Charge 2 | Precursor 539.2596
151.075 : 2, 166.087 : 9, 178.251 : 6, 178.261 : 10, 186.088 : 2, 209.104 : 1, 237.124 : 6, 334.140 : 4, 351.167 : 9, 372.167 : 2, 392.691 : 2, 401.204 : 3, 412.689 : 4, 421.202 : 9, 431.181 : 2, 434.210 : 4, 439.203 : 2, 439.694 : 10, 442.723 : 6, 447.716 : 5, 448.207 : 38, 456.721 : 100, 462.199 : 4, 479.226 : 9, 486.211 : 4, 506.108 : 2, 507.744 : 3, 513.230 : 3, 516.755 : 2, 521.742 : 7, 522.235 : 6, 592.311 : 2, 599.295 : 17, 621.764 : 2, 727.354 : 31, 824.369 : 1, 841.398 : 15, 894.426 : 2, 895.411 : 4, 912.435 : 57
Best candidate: AHYNLQNAF (confidence 0.99)
Modified residues: none
Monoisotopic mass: 1076.5039 Da
Mass error: +0.7 ppm
Bond coverage: 7 of 8
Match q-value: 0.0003
Annotation: {"y1": 166.09, "internal NA": 186.09, "b2": 209.10, "y2": 237.12, "y3-NH3": 334.14, "y3": 351.17, "b3": 372.17, "b7-NH3++": 412.69, "b7++": 421.20, "b8-H2O++": 447.72, "b8-NH3++": 448.21, "b8++": 456.72, "y4-NH3": 462.20, "y4": 479.23, "b4": 486.21, "y5": 592.31, "b5": 599.30, "b6": 727.35, "b7-NH3": 824.37, "b7": 841.40, "b8-H2O": 894.43, "b8-NH3": 895.41, "b8": 912.44}

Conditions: Biological source: Homo sapiens. Sample details: material: brain tumor tissue; clinical group: medulloblastoma; extract: HLA class I immunoprecipitation (W6/32). Digestion enzyme: none used. The measurements used Orbitrap Fusion Lumos as the mass spectrometer and CID for fragmentation.